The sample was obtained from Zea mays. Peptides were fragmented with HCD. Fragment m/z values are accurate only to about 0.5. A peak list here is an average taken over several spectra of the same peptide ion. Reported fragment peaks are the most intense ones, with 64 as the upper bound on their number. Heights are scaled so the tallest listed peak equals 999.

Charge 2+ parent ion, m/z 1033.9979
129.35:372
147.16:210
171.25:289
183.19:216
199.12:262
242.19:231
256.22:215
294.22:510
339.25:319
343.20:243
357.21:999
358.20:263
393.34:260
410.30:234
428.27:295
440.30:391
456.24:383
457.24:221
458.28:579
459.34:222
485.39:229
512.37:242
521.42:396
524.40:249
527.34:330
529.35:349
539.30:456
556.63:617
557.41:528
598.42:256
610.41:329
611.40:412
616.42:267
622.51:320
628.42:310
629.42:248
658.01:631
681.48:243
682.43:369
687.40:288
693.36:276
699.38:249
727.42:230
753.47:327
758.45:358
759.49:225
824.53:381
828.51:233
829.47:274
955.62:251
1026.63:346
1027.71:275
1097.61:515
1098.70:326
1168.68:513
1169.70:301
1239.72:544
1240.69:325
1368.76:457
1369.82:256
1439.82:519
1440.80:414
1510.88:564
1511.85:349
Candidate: TPGSDVAAEAAAAMAAASMVFK [0.99]
PTMs: none
Share of listed intensity explained: 59%
Order taken from the database: T1-P2
Annotated peaks: 147.16 y1, 171.25 a2, 199.12 b2, 256.22 b3, 294.22 y2, 343.20 b4, 393.34 y3, 440.30 b5-H2O, 458.28 b5, 459.34 b5 13C, 524.40 y4, 529.35 a6, 539.30 b6-H2O, 610.41 b7-H2O, 611.40 y5, 628.42 b7, 681.48 b8-H2O, 682.43 y6, 699.38 b8, 753.47 y7, 824.53 y8, 828.51 b9, 955.62 y9, 1026.63 y10, 1027.71 y10 13C, 1097.61 y11, 1098.70 y11 13C, 1168.68 y12, 1169.70 y12 13C, 1239.72 y13, 1240.69 y13 13C, 1368.76 y14, 1369.82 y14 13C, 1439.82 y15, 1440.80 y15 13C, 1510.88 y16, 1511.85 y16 13C